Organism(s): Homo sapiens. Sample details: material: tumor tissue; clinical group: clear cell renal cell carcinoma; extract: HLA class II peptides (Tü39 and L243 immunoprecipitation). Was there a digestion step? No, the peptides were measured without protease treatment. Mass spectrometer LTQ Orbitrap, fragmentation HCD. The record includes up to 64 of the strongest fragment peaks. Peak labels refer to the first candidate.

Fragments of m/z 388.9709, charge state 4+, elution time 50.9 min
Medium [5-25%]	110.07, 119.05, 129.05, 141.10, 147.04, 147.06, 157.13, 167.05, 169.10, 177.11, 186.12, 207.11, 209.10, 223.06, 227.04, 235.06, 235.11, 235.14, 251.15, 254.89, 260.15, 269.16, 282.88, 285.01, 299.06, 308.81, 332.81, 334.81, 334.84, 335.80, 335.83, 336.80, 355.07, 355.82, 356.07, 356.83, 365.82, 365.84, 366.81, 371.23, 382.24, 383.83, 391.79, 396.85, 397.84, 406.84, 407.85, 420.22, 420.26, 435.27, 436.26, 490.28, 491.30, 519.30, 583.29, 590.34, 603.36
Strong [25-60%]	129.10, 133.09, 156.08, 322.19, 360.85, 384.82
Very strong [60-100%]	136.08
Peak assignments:
m/z 156.08: y1 +H
m/z 269.16: y2 +I
m/z 382.24: y3 +L
m/z 519.30: y4 +H
m/z 260.15: y4^2+
m/z 590.34: y5 +A
m/z 235.14: y6^3+ +I
m/z 436.26: y8^2+ +PA
m/z 235.11: b2 +YA
m/z 420.22: b4 +GK
m/z 583.29: b5 +Y
m/z 251.15: y2-18
m/z 207.11: a2
m/z 322.19: internal IAH
m/z 435.27: internal IAHL
m/z 490.28: internal PAIAH
m/z 603.36: internal PAIAHL
m/z 110.07: imm(H)
m/z 136.08: imm(Y)
Top hit: YAGKYVPAIAHLIH
Confidence: 0.99
Molecular formula: C75H113N19O17
Calculated mass: 1551.8562 Da
Error: -1.1 ppm
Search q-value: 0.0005
Protein match: Probable serine carboxypeptidase CPVL (CPVL, Q9H3G5)
Protein's organism: Homo sapiens